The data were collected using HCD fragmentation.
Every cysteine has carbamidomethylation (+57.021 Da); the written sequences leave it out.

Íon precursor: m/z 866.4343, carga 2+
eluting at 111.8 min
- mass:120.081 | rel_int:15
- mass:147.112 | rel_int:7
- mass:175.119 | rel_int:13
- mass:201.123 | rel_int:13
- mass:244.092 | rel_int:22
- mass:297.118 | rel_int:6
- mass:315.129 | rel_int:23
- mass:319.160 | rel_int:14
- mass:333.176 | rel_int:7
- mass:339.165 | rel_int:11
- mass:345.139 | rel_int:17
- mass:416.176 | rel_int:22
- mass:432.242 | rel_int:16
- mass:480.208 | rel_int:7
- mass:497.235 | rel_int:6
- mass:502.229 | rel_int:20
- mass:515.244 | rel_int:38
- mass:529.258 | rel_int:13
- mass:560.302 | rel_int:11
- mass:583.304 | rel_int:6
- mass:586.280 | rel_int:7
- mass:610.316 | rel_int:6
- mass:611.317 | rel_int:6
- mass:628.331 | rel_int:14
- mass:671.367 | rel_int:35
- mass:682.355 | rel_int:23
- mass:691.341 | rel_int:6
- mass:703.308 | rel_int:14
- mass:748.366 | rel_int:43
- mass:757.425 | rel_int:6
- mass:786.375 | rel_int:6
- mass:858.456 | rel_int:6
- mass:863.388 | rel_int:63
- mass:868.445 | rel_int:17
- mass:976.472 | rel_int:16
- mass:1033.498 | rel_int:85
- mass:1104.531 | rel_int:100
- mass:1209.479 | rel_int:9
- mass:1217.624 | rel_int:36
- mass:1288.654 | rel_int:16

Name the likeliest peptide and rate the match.
1) VTDQAIAGLN(deam)GMQLGDK (99%)

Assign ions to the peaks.
y1: 147.11
b2: 201.12
int. DQ: 244.09
int. DQA: 315.13
y3: 319.16
int. TDQ: 345.14
int. TDQA: 416.18
y4: 432.24
b5-H2O: 497.24
b5: 515.24
y5: 560.30
b6-H2O: 610.32
b6: 628.33
y6: 691.34
y7: 748.37
y8: 863.39
y9: 976.47
y10: 1033.50
y11: 1104.53
y12: 1217.62
y13: 1288.65

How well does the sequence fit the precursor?
From the calculated m/z, 866.4327, an error of +1.8 ppm follows.